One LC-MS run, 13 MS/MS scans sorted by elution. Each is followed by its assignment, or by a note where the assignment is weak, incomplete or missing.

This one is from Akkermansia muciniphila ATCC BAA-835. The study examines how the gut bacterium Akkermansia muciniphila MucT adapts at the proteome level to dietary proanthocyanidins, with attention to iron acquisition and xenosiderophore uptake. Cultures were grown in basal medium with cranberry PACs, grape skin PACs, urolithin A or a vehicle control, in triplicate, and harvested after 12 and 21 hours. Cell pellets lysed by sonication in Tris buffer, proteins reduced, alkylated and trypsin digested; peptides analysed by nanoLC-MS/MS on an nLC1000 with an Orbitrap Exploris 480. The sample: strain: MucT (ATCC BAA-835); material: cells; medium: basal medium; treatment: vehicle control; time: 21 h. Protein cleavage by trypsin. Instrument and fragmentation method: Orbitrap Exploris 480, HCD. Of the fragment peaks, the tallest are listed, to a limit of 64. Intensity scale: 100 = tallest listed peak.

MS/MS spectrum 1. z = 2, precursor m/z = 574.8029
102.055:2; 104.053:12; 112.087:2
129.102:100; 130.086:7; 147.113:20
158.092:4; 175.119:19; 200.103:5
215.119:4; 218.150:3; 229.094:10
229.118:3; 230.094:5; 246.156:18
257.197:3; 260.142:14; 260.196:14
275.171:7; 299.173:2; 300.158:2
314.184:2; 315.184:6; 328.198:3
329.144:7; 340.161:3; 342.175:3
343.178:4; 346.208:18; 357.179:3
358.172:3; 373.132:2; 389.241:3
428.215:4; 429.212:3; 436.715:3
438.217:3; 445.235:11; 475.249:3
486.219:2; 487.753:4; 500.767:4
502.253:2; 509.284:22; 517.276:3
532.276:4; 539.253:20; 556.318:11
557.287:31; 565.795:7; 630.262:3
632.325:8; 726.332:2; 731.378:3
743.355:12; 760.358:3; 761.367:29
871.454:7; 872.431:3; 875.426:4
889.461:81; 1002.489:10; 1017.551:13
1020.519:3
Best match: MKKENEELK
P(correct): 0.99
Molecular formula: C48H85N13O17S
Theoretical neutral mass: 1147.5907 Da
Error: +0.5 ppm
Species: Akkermansia muciniphila
Fragment matches:
ion	m/z
y_1-18	129.102
y_7	889.461
y_6	761.367
y_8^2	509.284
y_1	147.113
y_2	260.196
b_2	260.142
y_8	1017.551
imm. M	104.053
y_6-18	743.355
y_7^2	445.235
b_8	1002.489
y_5	632.325
y_7-18	871.454
precursor-18^2	565.795
y_1-17	130.086
y_8-17^2	500.767
y_7-17	872.431
y_3	389.241
b_4	517.276
y_7-17^2	436.715
KK internal	257.197
b_6	760.358
ENE internal	373.132
NEEL internal	486.219
imm. E	102.055

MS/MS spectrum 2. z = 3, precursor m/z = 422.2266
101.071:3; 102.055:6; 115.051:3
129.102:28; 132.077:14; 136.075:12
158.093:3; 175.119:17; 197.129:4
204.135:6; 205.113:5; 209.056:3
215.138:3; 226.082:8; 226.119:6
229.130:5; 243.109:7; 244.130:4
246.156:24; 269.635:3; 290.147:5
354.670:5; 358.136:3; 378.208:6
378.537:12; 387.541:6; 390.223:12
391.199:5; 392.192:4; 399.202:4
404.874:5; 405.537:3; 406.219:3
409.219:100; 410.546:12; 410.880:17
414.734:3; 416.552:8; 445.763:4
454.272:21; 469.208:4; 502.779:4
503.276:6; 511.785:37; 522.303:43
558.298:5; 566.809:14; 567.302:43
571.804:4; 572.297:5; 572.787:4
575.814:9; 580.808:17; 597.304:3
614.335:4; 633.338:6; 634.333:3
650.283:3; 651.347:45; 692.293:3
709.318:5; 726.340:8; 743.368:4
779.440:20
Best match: NQDKKEIYAR
P(correct): 0.99
Molecular formula: C54H89N17O18
Theoretical neutral mass: 1263.6571 Da
Error: +0.6 ppm
Species: Akkermansia muciniphila
Fragment matches:
ion	m/z
y_3	409.219
y_5	651.347
y_4	522.303
y_9-17^2	567.302
y_8^2	511.785
y_2	246.156
y_7^2	454.272
y_6	779.440
y_1	175.119
y_9-18^2	566.809
imm. Y	136.075
y_6^2	390.223
y_9^2	575.814
b_2-17	226.082
precursor-17^3	416.552
b_6-17	726.340
b_2	243.109
imm. E	102.055
y_5-18	633.338
y_8-17^2	503.276
y_2-17	229.130
y_3^2	205.113
y_3-17	392.192
y_8-18^2	502.779
b_4-17	469.208
y_7-17^2	445.763
DK internal	244.130
b_6	743.368
b_3	358.136
b_5-17	597.304
imm. Q	101.071
y_1-17	158.093

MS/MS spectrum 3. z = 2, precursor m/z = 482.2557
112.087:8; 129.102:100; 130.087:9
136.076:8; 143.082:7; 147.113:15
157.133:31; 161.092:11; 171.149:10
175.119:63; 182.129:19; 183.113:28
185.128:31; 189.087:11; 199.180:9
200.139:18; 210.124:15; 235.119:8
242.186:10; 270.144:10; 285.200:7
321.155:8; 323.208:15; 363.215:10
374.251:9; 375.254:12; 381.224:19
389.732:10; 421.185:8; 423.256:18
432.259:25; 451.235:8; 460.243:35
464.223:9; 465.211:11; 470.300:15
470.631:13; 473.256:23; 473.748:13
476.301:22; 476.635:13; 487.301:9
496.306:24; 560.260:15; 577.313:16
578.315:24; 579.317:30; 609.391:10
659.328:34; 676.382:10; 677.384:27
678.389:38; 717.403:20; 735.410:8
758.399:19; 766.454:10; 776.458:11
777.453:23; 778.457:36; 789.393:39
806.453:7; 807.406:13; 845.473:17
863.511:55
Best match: TSVVRMDR
P(correct): 0.90
Molecular formula: C38H70N14O13S
Theoretical neutral mass: 962.4967 Da
Error: +0.1 ppm
Species: Akkermansia muciniphila
Fragment matches:
ion	m/z
y_1	175.119
b_7	789.393
y_5-17	659.328
precursor-18^2	473.256
y_6-17	758.399
y_4-17	560.260
precursor-17^2	473.748
b_2	189.087
a_2	161.092
b_3-18	270.144
imm. R-17	112.087
y_3	421.185

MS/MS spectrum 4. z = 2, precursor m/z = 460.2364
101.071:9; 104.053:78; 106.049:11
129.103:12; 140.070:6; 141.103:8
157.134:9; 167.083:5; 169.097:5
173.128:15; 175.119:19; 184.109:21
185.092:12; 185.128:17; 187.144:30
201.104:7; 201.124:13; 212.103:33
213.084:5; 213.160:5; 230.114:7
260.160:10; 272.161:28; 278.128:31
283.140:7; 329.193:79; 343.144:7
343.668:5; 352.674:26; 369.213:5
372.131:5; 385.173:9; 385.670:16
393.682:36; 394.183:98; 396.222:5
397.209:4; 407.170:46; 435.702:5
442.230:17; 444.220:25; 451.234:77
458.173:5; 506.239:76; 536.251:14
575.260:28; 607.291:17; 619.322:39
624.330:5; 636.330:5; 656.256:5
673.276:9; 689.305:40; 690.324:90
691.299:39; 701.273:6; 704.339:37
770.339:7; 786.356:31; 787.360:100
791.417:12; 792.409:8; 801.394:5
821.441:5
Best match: QTALVECR
P(correct): 0.99
Molecular formula: C37H66N12O13S
Theoretical neutral mass: 918.4593 Da
Error: -1.1 ppm
Species: Akkermansia muciniphila
Fragment matches:
ion	m/z
precursor-18^2	451.234
y_4	506.239
y_3	407.170
y_5	619.322
b_2-18	212.103
y_2	278.128
y_1	175.119
a_1	101.071
b_3-18	283.140
b_2	230.114
b_6-18	624.330
b_4-18	396.222
b_2-17	213.084
b_4-17	397.209
Probably co-isolated: MPNMDGPR/2 at m/z 459.20, with y_3 329.193, b_3 343.144, y_4 444.220, y_5 575.260, y_6 689.305, y_7 786.356

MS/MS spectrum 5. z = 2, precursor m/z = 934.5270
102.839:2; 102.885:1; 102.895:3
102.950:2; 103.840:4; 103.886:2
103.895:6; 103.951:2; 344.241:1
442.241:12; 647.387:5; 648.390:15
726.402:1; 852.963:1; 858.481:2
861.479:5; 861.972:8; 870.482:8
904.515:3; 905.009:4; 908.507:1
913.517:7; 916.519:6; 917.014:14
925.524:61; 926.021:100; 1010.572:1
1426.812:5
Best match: RVADRLIGEGRVEVNGK
P(correct): 0.90
Molecular formula: C78H138N28O25
Theoretical neutral mass: 1867.0388 Da
Error: +0.4 ppm
Species: Akkermansia muciniphila
Fragment matches:
ion	m/z
precursor-17^2	926.021
precursor-18^2	925.524
b_4	442.241
y_13	1426.812
b_16^2	861.479
y_8	858.481
b_9	1010.572
b_16-17^2	852.963
b_13^2	726.402

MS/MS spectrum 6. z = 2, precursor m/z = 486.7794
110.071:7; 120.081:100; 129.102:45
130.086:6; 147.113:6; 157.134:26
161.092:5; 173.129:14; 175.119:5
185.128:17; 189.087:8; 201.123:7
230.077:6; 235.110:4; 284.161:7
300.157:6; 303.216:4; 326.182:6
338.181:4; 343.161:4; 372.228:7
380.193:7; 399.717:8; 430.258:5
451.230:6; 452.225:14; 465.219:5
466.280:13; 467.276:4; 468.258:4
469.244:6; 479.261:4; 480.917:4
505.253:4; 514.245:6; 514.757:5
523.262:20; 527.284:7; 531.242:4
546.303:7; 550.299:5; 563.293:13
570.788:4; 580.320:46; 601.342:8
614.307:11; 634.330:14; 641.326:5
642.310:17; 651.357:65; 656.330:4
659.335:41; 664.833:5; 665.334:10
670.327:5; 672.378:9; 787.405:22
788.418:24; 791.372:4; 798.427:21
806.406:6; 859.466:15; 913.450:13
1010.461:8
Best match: LAELHVYK
P(correct): 0.90
Molecular formula: C46H73N11O12
Theoretical neutral mass: 971.5440 Da
Error: +0.2 ppm
Species: Akkermansia muciniphila
Fragment matches:
ion	m/z
y_1-18	129.102
a_2	157.134
b_2	185.128
y_7	859.466
y_4	546.303
imm. H	110.071
y_1	147.113
y_1-17	130.086
Probably co-isolated: KTSLNDFANYRK/3 at m/z 486.26, with y_2 303.216, y_3 466.280, y_4 580.320, y_5 651.357, b_6 659.335, y_6 798.427, b_7 806.406, y_7 913.450

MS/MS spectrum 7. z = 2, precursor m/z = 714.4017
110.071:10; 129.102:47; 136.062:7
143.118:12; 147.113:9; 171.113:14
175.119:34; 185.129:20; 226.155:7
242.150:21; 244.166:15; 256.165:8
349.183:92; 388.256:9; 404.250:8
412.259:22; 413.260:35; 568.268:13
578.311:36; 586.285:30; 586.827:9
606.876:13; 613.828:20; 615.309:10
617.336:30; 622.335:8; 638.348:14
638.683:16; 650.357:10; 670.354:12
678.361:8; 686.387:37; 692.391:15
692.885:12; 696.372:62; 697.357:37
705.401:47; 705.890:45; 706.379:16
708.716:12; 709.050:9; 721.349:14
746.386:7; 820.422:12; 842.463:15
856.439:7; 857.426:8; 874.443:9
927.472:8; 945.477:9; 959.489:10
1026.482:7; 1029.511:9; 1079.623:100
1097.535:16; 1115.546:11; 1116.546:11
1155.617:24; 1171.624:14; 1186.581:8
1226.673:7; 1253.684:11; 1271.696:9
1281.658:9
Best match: LAAPVRVTGVDSSR
P(correct): 0.90
Molecular formula: C60H106N20O20
Theoretical neutral mass: 1426.7892 Da
Error: -0.3 ppm
Species: Akkermansia muciniphila
Fragment matches:
ion	m/z
b_11	1079.623
y_3	349.183
precursor-18^2	705.401
precursor-17^2	705.890
y_11-17^2	578.311
y_1	175.119
y_11-17	1155.617
b_2	185.129
y_12-17^2	613.828
y_7	721.349
y_8	820.422
b_13	1253.684
y_9-17	959.489
y_11^2	586.827
b_3	256.165

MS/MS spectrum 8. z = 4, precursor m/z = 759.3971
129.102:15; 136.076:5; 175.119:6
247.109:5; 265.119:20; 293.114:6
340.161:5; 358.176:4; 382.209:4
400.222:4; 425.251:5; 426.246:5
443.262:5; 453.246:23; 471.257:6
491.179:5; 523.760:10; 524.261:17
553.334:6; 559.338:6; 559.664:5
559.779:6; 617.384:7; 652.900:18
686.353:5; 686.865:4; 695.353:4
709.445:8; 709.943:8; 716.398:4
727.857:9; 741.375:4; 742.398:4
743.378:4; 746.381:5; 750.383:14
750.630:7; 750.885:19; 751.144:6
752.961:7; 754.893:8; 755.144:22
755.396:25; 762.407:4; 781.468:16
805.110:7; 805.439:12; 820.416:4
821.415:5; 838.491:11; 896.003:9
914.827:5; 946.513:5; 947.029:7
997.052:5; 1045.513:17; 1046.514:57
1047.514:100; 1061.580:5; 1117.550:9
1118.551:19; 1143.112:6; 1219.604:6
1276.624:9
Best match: EYTDIKYETTDNGSIAKITINRPHVR
P(correct): 0.99
Molecular formula: C132H212N38O44
Theoretical neutral mass: 3033.5520 Da
Error: +2.4 ppm
Species: Akkermansia muciniphila
Fragment matches:
ion	m/z
precursor-17^4+i	755.396
precursor-17^4	755.144
a_2	265.119
y_11^2	652.900
y_14^2	781.468
y_21^3+i	805.439
y_15^2	838.491
y_16^2	896.003
y_12^2+i	709.943
precursor-18^4	754.893
y_12^2	709.445
y_21^3	805.110
y_10^2	617.384
y_13^2	752.961
y_9^2	553.334
y_20^2	1143.112
b_2	293.114
y_1	175.119
y_15^3	559.338
y_24^3	914.827
b_4-18	491.179
imm. Y	136.076
y_19^2	1061.580
y_18^2	997.052
y_20^3	762.407

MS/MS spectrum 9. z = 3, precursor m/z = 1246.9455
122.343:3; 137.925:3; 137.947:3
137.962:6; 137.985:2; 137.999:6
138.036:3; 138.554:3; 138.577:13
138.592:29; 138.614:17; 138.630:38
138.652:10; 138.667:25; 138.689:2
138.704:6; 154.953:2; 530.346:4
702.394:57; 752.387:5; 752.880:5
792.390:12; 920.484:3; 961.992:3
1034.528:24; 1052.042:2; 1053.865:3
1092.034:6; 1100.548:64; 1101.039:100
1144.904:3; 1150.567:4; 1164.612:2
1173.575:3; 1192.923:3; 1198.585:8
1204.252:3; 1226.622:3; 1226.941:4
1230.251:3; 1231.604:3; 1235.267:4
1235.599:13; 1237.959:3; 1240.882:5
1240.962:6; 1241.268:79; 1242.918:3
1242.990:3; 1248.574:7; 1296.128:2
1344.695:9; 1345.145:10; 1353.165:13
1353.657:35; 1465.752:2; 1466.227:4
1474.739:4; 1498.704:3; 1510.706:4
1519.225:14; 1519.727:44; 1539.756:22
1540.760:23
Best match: LIFRGDHNQHRESFAIYDARYDNKPLYQSGQ
P(correct): 0.60
Fragment matches:
ion	m/z
precursor-17^3	1241.268
b_18^2	1100.548
b_6	702.394
y_25^2+i	1519.727
b_22^2+i	1353.657
y_9	1034.528
y_13+i	1540.760
y_13	1539.756
y_25^2	1519.225
b_22^2	1353.165
y_7	792.390
b_18-17^2	1092.034
b_12^2	752.387
b_4	530.346
y_25-17^2	1510.706
y_8	920.484

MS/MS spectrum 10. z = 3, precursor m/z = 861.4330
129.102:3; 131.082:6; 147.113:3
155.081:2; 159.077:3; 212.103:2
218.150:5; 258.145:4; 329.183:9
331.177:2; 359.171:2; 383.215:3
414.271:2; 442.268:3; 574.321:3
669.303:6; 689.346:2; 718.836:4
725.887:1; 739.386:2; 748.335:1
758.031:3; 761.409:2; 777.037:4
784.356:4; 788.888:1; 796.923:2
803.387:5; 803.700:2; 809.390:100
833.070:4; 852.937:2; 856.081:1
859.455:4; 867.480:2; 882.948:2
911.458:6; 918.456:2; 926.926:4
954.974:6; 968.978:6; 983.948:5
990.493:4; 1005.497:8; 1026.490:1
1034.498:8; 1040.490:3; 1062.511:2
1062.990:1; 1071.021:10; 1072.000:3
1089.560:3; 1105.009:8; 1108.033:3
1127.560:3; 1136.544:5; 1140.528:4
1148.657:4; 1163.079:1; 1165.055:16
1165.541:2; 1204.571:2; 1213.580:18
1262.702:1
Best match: SGIAIMTSGGDAAGMNPAIKAAVDHAR
P(correct): 0.99
Molecular formula: C107H180N34O36S2
Theoretical neutral mass: 2581.2741 Da
Error: +1.2 ppm
Species: Akkermansia muciniphila
Fragment matches:
ion	m/z
y_22^2	1071.021
b_4	329.183
y_21^2	1005.497
y_20^2	954.974
y_19^2	911.458
b_3	258.145
y_11	1148.657
y_3	383.215
y_23^2	1127.560
b_5	442.268
y_8	867.480
y_16^2	796.923
y_7	739.386
y_22-17^2	1062.511
a_5	414.271
y_18^2	882.948
y_15^2	761.409
y_12	1262.702
y_14^2	725.887
y_24^2	1163.079
Probably co-isolated: SAPGGFMTMKRDTDVMGLDNLEAK/3 at m/z 862.08, with y_1 147.113, b_2 159.077, y_2 218.150, y_5 574.321, y_6 689.346, y_8 859.455, y_9 990.493, y_10 1089.560

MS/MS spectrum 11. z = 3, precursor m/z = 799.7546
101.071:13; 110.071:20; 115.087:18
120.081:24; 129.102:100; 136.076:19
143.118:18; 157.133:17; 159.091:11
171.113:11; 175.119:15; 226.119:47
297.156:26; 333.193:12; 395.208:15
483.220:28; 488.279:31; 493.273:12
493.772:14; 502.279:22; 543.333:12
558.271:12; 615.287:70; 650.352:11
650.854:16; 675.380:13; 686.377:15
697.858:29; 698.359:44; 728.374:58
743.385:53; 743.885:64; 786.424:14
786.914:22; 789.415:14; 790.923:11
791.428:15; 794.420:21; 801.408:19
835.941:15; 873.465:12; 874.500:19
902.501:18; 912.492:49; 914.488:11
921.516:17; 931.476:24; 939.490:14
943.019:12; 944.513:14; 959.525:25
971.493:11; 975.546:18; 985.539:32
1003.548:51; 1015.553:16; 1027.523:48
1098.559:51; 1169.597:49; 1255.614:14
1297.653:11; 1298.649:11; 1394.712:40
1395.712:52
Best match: FGRWKNITPQAADIALGYYGR
P(correct): 0.99
Molecular formula: C111H165N31O29
Theoretical neutral mass: 2396.2389 Da
Error: +1.3 ppm
Species: Akkermansia muciniphila
Fragment matches:
ion	m/z
y_5	615.287
b_13^2+i	743.885
y_6	728.374
b_13^2	743.385
y_13+i	1395.712
b_8	1003.548
y_10	1098.559
y_11	1169.597
y_8	912.492
y_9	1027.523
PQ internal	226.119
y_13^2+i	698.359
y_13	1394.712
b_8-18	985.539
y_13^2	697.858
PQAAD internal	483.220
PQA internal	297.156
imm. F	120.081
b_8^2	502.279
imm. Y	136.076
b_7	902.501
LG-28 internal	143.118
b_11^2+i	650.854
y_3	395.208
b_14-18^2+i	791.428
y_1	175.119
b_6	789.415
b_8-18^2+i	493.772
imm. Q	101.071
b_5	675.380
y_4	558.271
b_8-18^2	493.273
imm. W	159.091
y_12+i	1298.649
y_12	1297.653
LG internal	171.113
b_11^2	650.352
b_14-18^2	790.923

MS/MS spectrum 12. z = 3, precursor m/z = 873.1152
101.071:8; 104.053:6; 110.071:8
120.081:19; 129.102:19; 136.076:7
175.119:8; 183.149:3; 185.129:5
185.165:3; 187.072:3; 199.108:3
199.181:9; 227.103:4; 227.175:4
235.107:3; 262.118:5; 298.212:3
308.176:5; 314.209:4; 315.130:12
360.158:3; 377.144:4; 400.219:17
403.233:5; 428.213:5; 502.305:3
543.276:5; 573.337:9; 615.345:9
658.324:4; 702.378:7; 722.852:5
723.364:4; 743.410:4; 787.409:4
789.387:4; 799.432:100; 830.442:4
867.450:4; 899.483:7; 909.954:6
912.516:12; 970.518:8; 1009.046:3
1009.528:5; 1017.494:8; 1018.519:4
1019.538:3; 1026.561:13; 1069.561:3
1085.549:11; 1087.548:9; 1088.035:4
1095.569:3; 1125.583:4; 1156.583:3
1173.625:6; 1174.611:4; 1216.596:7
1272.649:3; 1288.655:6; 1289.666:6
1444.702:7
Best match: ADQITEKLADMLDFNLPEAVVER
P(correct): 0.99
Molecular formula: C114H185N29O39S
Theoretical neutral mass: 2616.3105 Da
Error: +5.1 ppm
Species: Akkermansia muciniphila
Fragment matches:
ion	m/z
y_7	799.432
imm. F	120.081
y_7^2	400.219
y_9	1026.561
y_8	912.516
b_3	315.130
b_10	1085.549
y_5	573.337
imm. Q	101.071
b_9	970.518
y_1	175.119
b_13	1444.702
b_11	1216.596
y_6	702.378
b_8	899.483
imm. M	104.053
y_11+i	1289.666
y_11	1288.655
b_16^2	909.954
y_10	1173.625
FN internal	262.118
b_4	428.213
y_3	403.233
b_10^2	543.276
b_13^2	722.852
y_9-17	1009.528
LA internal	185.129
PE internal	227.103
DFN internal	377.144
b_2	187.072
y_19^2	1095.569
DML internal	360.158
y_4	502.305
PE-28 internal	199.108

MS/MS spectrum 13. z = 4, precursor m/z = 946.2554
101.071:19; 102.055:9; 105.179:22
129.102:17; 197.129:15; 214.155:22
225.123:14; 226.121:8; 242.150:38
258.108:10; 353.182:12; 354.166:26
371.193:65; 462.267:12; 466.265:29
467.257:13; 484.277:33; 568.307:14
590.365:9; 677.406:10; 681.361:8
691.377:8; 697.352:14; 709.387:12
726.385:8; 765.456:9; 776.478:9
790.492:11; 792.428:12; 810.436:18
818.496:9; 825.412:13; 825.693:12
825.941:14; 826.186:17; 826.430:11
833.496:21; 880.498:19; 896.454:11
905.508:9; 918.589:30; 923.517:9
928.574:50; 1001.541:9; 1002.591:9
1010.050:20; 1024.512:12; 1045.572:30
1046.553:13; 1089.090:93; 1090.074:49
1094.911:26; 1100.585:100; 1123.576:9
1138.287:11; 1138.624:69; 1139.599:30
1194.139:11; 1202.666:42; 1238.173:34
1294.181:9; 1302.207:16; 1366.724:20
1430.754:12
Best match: (pyro)-QLELP(ox)GATLQEQAQVSAQMTEAQKISGELIKSLSR
P(correct): 0.90
Molecular formula: C161H273N45O57S
Theoretical neutral mass: 3780.9568 Da
Error: +9.4 ppm
Species: Akkermansia muciniphila
Fragment matches:
ion	m/z
y_20^2	1089.090
y_21^2	1138.624
LQE internal	371.193
y_22^2	1202.666
y_23^2	1238.173
y_19^2	1045.572
b_3	354.166
y_18^2	1010.050
y_25^2	1366.724
y_16^2	880.498
imm. Q	101.071
y_24^2	1302.207
a_2	197.129
b_2	225.123
b_4	467.257
y_26^2	1430.754
LQE-18 internal	353.182
y_4	462.267
y_22-17^2	1194.139
y_14^2	765.456
y_18-17^2	1001.541
y_5	590.365
imm. E	102.055
y_9	1002.591
y_20^3	726.385